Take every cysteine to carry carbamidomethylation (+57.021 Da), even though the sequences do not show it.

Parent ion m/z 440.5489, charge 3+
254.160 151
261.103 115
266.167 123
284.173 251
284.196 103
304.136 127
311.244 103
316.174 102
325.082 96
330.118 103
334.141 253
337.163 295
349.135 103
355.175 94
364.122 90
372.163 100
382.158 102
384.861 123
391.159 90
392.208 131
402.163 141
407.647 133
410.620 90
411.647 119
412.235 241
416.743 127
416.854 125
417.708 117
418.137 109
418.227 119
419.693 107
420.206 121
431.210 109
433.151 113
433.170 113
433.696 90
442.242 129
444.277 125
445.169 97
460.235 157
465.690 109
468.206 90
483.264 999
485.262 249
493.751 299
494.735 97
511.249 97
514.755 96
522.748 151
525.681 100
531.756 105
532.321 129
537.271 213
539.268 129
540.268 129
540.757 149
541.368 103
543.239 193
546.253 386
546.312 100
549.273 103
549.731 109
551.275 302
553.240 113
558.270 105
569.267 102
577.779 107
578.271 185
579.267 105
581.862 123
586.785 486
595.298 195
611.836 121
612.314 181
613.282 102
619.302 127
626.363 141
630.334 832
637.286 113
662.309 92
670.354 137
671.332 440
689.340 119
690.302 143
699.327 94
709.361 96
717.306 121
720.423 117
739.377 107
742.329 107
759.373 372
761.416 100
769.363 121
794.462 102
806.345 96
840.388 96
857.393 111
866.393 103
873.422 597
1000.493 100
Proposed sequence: FGELNEFAQHK (0.99)
Mods: none | Elemental formula: C60H86N16O18 | Monoisotopic mass: 1318.6306 Da | Explained intensity: 34% | Source protein: Aspartate--tRNA ligase (aspS, A0AAC9D0I2) | Residues: 295-305 | Precursor neutral mass: 1318.625 Da
Interpreted peaks: 284.173 = y2 | 412.235 = y3 | 483.264 = y4 | 630.334 = y5 | 759.373 = y6 | 873.422 = y7 | 493.751 = y8^2 | 558.270 = y9^2 | 586.785 = y10^2 | 334.141 = b3 | 690.302 = b6 | 549.273 = y9-H2O^2 | 577.779 = y10-H2O^2 | 578.271 = b10-H2O^2 | 662.309 = a6 | 337.163 = internal AQH | 391.159 = internal NEF

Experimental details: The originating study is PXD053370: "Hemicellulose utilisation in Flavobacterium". The sample derives from Flavobacterium sp. F52. Experimental condition: strain: DSM2064 (UW101); material: whole cells; medium: minimal A medium with glucose. Proteins were cut into peptides with trypsin. Instrument used: Orbitrap Fusion.